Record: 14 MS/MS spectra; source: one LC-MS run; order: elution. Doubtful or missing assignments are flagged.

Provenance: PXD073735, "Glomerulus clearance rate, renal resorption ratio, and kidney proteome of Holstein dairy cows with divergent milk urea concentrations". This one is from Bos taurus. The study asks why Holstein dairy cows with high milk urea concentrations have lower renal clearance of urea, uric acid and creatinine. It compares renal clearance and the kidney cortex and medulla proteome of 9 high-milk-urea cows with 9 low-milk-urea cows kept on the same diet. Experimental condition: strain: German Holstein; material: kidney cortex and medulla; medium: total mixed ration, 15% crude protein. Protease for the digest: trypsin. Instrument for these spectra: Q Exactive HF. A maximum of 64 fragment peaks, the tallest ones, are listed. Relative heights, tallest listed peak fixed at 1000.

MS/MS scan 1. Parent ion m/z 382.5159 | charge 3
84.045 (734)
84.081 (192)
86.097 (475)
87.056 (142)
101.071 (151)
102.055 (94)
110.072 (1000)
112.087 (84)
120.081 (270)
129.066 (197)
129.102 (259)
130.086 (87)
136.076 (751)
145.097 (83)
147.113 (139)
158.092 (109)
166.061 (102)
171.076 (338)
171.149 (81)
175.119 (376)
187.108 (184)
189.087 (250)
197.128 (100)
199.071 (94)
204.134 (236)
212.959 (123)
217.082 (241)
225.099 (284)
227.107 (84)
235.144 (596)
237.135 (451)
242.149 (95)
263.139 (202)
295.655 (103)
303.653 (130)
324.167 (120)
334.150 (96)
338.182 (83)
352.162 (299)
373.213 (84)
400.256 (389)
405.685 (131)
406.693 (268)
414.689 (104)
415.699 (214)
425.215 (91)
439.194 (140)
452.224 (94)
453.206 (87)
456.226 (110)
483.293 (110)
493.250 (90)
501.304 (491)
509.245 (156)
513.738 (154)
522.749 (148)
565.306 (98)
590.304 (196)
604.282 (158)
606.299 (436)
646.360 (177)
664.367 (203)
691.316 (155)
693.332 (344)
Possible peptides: no peptide assigned

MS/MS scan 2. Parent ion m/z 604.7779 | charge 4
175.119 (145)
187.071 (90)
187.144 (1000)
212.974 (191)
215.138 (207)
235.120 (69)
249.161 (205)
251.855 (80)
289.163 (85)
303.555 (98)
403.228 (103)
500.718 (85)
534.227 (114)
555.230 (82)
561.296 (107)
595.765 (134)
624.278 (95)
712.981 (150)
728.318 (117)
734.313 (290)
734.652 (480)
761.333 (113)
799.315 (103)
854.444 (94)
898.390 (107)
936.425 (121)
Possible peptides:
1. TLSGGESHGALTSAM(ox)THNEDLDR via the M+1 peak, more likely than not
2. TLSGGESH(ox)GALTSAMTHNEDLDR via the M+1 peak, less likely
Peak annotations (top candidate): y1 (175.119), y3 (403.228), y6 (761.333), y7 (898.390), y17+++ (624.278), y21+++ (734.313), b2 (215.138), a2 (187.144), int(GE) (187.071), y21+++ 13C (734.652)

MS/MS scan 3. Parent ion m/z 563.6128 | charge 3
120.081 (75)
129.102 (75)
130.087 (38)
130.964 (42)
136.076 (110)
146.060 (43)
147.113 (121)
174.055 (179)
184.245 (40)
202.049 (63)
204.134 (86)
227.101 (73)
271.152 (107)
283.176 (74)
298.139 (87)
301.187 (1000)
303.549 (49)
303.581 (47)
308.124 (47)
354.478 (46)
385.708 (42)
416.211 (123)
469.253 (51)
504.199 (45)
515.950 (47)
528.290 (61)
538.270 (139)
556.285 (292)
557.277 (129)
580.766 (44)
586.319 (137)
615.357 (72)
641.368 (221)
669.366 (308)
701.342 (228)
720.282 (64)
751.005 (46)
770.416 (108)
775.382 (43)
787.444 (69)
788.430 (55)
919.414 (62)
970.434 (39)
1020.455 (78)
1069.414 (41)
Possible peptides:
1. NRPTSITW(diox)DGLDPGK, highly likely
Monoisotopic mass: 1687.8166 Da
Explained intensity: 69%
Bond coverage: 12 of 14
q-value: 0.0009
Peak annotations: y1 (147.113), y2 (204.134), y3 (301.187), y4 (416.211), y6 (586.319), y7 (701.342), y8 (919.414), y9 (1020.455), b2 (271.152), b4 (469.253), b5 (556.285), b6 (669.366), b7 (770.416), b7++ (385.708), b10++ (580.766), y1-H2O (129.102), y1-NH3 (130.087), y3-H2O (283.176), b5-H2O (538.270), a5 (528.290), a6 (641.368)

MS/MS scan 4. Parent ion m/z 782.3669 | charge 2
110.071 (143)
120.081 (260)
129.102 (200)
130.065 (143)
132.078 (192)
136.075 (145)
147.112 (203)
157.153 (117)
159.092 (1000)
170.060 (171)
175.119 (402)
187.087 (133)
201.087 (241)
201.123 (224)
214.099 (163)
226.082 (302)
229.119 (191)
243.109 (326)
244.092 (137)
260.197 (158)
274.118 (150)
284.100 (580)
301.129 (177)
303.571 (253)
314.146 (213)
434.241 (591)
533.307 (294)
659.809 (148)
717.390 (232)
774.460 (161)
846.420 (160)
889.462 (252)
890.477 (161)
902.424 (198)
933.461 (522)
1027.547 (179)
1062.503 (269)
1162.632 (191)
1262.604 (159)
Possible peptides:
1. WNEDEDQIVC(pam)LK via the M+1 peak, almost certain
Monoisotopic mass: 1561.7083 Da
Explained intensity: 36%
Bond coverage: 6 of 11
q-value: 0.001
Peak annotations: y1 (147.112), y2 (260.197), y3 (434.241), y4 (533.307), y6 (774.460), y10 (1262.604), b2 (301.129), y1-H2O (129.102), b2-NH3 (284.100), imm(W) (159.092)

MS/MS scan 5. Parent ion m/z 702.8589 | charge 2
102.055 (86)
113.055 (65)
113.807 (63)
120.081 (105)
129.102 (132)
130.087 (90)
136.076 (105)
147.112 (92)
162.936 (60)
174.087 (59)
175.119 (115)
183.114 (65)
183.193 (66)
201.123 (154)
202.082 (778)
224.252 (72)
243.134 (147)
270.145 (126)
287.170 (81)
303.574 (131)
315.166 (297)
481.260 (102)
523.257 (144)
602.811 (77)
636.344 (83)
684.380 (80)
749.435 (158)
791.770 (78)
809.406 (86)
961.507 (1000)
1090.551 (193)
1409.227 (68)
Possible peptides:
1. SNIEPDLIFSNR, almost certain
Monoisotopic mass: 1403.7045 Da
Explained intensity: 68%
Bond coverage: 7 of 11
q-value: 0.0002
Peak annotations: y1 (175.119), y4 (523.257), y5 (636.344), y6 (749.435), y8 (961.507), y8++ (481.260), y9 (1090.551), b2 (202.082), b3 (315.166), a2 (174.087), a3 (287.170), int(IE) (243.134), imm(E) (102.055), imm(F) (120.081)

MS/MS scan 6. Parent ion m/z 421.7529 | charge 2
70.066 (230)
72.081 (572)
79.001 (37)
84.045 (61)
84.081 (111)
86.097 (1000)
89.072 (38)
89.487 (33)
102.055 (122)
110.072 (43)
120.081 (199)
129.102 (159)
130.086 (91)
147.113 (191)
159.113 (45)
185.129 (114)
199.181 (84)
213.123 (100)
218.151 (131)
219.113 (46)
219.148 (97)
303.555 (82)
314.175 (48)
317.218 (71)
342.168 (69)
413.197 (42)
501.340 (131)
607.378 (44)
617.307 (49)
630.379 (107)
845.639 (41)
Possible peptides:
1. (fo)-ALEALVAK, highly likely
Monoisotopic mass: 841.4909 Da
Explained intensity: 75%
Bond coverage: 6 of 7
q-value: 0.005
Peak annotations: y1 (147.113), y2 (218.151), y3 (317.218), y5 (501.340), y6 (630.379), b2 (213.123), b3 (342.168), b4 (413.197), y1-H2O (129.102), y1-NH3 (130.086), a2 (185.129), a3 (314.175), imm(V) (72.081), imm(E-H2O) (84.045), imm(K-NH3) (84.081), imm(L/I) (86.097), imm(E) (102.055)

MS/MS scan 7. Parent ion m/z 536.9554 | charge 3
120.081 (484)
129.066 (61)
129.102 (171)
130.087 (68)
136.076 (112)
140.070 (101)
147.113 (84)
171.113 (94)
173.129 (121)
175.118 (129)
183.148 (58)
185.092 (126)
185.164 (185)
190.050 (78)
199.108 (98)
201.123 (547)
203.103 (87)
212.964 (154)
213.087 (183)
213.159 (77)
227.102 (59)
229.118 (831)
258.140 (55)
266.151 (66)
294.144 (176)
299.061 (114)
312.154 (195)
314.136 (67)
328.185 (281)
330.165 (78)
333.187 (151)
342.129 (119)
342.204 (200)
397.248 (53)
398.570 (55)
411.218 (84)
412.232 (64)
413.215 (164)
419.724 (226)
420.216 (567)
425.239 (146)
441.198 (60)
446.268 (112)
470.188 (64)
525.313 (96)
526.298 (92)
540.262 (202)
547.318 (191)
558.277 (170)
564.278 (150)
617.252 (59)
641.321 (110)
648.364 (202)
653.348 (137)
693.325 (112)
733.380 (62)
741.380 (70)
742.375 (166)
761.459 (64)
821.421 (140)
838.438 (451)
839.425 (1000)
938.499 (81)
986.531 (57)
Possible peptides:
1. ETVLDIVPTDIHQ(deam)K, highly likely
Monoisotopic mass: 1607.8407 Da
Explained intensity: 44%
Bond coverage: 9 of 13
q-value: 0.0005
Peak annotations: y1 (147.113), y3 (413.215), y4 (526.298), y5 (641.321), y6 (742.375), y7 (839.425), y7++ (420.216), y8 (938.499), b3 (330.165), b5 (558.277), y1-H2O (129.102), y1-NH3 (130.087), y7-H2O (821.421), b2-H2O (213.087), b3-H2O (312.154), b4-H2O (425.239), b5-H2O (540.262), b6-H2O (653.348), a2 (203.103), int(PTD) (314.136), int(VLD) (328.185), int(LDI) (342.204), int(PTDIH) (564.278), int(PTDIHQ(deam)) (693.325)

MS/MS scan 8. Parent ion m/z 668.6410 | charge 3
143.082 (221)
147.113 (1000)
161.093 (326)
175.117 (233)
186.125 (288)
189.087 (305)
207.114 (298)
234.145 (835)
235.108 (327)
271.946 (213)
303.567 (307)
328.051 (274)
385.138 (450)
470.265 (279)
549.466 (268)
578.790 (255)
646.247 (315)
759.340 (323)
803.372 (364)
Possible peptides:
1. STELDKELAEEIFNC(triox)SK, about even
Peak annotations: y1 (147.113), y2 (234.145), y3 (385.138), y5 (646.247), y6 (759.340), b2 (189.087), b7 (803.372), a2 (161.093)

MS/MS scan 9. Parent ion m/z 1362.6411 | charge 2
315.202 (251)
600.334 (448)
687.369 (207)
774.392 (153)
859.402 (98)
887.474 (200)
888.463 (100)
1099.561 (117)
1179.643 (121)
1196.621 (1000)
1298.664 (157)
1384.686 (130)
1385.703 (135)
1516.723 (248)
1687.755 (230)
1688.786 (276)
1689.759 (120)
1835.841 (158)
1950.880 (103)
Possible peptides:
1. LGVDQM(ox)DLFGDMSTPPDLSSPTSPAK via the M+2 peak, more likely than not
2. LGVDQMDLFGDM(ox)STPPDLSSPTSPAK via the M+2 peak, less likely
Peak annotations (top candidate): y3 (315.202), y6 (600.334), y7 (687.369), y8 (774.392), y9 (887.474), y11 (1099.561), y12 (1196.621), y14 (1384.686), y17 (1687.755)

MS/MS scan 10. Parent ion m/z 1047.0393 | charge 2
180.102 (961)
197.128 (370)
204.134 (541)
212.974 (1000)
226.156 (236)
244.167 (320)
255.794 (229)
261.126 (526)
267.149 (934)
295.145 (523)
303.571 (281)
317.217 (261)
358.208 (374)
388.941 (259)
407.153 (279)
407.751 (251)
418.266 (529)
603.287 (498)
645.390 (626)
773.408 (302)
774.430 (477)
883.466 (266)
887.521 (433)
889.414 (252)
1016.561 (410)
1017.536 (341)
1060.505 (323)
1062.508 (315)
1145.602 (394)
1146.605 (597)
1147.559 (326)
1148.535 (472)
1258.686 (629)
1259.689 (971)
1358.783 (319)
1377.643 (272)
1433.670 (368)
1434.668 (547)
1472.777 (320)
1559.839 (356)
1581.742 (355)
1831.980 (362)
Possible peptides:
1. IM(ox)GSQSN(deam)VLEEIEVQTLGK via the M+1 peak, more likely than not
2. IM(ox)GSQSNVLEEIEVQTLGK via the M+2 peak, less likely
Peak annotations (top candidate): y2 (204.134), y3 (317.217), y4 (418.266), y6 (645.390), y7 (774.430), y8 (887.521), y9 (1016.561), y10 (1145.602), y11 (1258.686), y13 (1472.777), b2 (261.126), b2-CH4SO (197.128), y10 13C (1146.605), y11 13C (1259.689)

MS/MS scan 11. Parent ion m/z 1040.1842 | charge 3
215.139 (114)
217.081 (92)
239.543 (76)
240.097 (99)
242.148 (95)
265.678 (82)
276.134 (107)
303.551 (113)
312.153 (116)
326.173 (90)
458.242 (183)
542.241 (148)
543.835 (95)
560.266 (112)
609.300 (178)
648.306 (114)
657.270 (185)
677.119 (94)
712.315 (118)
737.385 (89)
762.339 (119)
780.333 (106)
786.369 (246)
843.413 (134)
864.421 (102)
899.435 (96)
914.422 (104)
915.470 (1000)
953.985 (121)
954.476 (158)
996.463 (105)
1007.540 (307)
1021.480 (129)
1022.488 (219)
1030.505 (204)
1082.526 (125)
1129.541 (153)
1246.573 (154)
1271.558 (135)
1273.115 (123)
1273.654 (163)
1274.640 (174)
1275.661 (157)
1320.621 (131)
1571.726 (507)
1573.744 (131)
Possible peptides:
1. VSFFQPDDEVVGILPLDSEDPGLC(pam)EAVR via the M+1 peak, highly likely
Monoisotopic mass: 3116.5012 Da
Explained intensity: 42%
Bond coverage: 7 of 27
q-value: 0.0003
Peak annotations: y5 (648.306), y8 (915.470), y8++ (458.242), y9 (1030.505), y11 (1246.573), y14 (1571.726), y14++ (786.369), b5 (609.300), b12 (1320.621), int(PLD) (326.173), int(PLDSE) (542.241), int(PLDSED) (657.270)

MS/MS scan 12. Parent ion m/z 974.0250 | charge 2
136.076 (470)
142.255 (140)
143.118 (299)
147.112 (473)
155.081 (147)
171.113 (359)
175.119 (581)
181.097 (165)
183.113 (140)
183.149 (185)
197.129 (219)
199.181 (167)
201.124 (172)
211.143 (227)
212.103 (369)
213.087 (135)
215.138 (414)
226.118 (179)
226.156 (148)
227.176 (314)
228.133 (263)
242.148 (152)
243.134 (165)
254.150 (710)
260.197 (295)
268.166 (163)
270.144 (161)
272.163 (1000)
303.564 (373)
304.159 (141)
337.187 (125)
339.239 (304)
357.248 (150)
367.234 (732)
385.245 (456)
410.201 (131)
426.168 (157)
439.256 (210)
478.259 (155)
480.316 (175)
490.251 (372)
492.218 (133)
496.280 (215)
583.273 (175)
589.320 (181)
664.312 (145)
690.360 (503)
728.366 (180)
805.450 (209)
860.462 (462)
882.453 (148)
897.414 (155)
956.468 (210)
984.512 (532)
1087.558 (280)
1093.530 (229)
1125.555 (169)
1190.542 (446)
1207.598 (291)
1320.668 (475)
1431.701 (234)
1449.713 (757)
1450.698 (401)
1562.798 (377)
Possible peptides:
1. GLTLIELW(diox)EGLTVDDIK, highly likely
Monoisotopic mass: 1946.0248 Da
Explained intensity: 52%
Bond coverage: 12 of 16
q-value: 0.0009
Peak annotations: y1 (147.112), y2 (260.197), y4 (490.251), y5 (589.320), y6 (690.360), y10 (1207.598), y11 (1320.668), y12 (1449.713), y13 (1562.798), b2 (171.113), b3 (272.163), b4 (385.245), b9 (1087.558), y12-H2O (1431.701), b3-H2O (254.150), b4-H2O (367.234), b5-H2O (480.316), a2 (143.118), a4 (357.248), int(TV-H2O) (183.113), int(LT-H2O) (197.129), int(LI-CO) (199.181), int(TV) (201.124), int(LT) (215.138), int(LI) (227.176), int(IE) (243.134)

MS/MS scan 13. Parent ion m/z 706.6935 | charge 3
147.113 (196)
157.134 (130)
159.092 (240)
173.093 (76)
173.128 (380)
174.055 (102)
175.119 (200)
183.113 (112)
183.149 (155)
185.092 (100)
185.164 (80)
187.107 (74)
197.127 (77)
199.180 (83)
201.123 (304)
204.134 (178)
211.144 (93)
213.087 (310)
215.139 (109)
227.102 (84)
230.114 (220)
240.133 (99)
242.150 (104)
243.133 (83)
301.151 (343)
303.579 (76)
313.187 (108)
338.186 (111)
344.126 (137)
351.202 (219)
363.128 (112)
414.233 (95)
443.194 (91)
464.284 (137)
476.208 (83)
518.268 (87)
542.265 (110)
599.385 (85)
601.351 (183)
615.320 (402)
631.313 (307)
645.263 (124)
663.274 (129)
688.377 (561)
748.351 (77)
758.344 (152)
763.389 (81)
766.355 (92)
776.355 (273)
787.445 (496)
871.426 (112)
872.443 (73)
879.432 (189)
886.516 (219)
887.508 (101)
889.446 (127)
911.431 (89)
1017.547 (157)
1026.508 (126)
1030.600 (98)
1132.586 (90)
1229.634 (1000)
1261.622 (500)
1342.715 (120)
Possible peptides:
1. ISGW(diox)TQALPDMVVSHLFGK, highly likely
Monoisotopic mass: 2117.0616 Da
Explained intensity: 69%
Bond coverage: 14 of 18
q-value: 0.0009
Peak annotations: y1 (147.113), y2 (204.134), y3 (351.202), y4 (464.284), y5 (601.351), y6 (688.377), y7 (787.445), y8 (886.516), y9 (1017.547), y10 (1132.586), y11 (1229.634), y11++ (615.320), y12 (1342.715), b2 (201.123), b4 (476.208), b7 (776.355), b8 (889.446), y2-NH3 (187.107), b2-H2O (183.113), b3-H2O (240.133), b7-H2O (758.344), b8-H2O (871.426), a2 (173.128), int(LP-CO) (183.149), int(PD-CO) (185.092), int(LP) (211.144), int(PD) (213.087), int(TQ) (230.114), int(TQA) (301.151), int(QAL) (313.187), int(PDM) (344.126), int(SGW(diox)) (363.128), int(TQAL) (414.233), int(PDMV) (443.194), int(PDMVV) (542.265), imm(W) (159.092)

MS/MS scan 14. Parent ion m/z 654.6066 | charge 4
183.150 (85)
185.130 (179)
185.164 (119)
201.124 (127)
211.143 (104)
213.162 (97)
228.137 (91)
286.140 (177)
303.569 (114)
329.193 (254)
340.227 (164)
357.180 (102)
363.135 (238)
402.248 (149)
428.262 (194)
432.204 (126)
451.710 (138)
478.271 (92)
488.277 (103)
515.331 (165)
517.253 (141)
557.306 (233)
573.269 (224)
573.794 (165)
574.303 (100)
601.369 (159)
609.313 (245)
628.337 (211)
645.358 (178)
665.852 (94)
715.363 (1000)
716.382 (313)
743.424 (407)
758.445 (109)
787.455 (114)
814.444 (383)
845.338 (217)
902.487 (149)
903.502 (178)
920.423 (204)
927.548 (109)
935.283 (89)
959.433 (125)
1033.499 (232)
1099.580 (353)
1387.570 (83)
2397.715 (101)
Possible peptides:
1. M(ox)SQPIPSYLIALAIGDLVSAEVGPR via the M+2 peak, highly likely
Monoisotopic mass: 2612.3884 Da
Explained intensity: 52%
Bond coverage: 11 of 24
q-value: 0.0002
Peak annotations: y3 (329.193), y4 (428.262), y5 (557.306), y6 (628.337), y7 (715.363), y8 (814.444), y11 (1099.580), b3 (363.135), b5 (573.269), b8 (920.423), b9 (1033.499), int(PI-CO) (183.150), int(IA) (185.130), int(LV-CO) (185.164), int(PI) (211.143), int(LV) (213.162), int(IGD) (286.140), int(AIGD) (357.180), int(PSYLIA) (645.358)